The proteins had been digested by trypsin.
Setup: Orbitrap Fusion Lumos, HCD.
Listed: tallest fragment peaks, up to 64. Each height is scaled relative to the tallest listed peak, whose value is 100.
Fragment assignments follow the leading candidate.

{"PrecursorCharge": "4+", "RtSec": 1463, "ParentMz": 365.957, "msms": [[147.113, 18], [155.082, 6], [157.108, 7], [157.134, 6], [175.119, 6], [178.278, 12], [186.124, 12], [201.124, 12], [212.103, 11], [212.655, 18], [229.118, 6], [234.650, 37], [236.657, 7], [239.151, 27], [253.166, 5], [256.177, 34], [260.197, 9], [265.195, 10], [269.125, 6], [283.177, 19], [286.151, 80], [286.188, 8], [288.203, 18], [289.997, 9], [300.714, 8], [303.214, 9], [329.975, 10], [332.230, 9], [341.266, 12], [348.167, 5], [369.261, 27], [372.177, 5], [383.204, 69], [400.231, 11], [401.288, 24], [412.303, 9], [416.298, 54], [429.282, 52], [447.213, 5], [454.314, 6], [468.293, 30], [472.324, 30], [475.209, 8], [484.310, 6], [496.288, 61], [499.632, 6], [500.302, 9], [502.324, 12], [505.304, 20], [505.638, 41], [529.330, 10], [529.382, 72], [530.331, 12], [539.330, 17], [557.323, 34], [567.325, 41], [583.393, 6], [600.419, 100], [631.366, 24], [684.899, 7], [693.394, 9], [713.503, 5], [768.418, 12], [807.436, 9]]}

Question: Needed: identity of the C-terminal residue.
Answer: Lysine, i.e. K.

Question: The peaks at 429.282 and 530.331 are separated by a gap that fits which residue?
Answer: That is a gap of 101.049, so it matches threonine (T) (residue mass 101.048).

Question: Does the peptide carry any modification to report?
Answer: No modifications to list.

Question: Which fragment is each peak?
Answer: y1 147.11, b2-NH3 239.15, b2 256.18, GPN internal 269.13, PGK internal 283.18, y3 332.23, a3 341.27, b3 369.26, y4 429.28, b4 500.30, a5 529.33, y5 530.33, b5 557.32, y6 693.39, b7 768.42, y7 807.44

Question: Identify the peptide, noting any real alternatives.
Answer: VRIMGPNYTPGKK
Posterior probability: 99%
Likely co-fragmented peptide: REPIALIRK, 3+, precursor 365.90. Ions: b2 286.15, y2 303.21, b3 383.20, y3 416.30, b4 496.29, y4 529.38, b5 567.33, y5 600.42, y6 713.50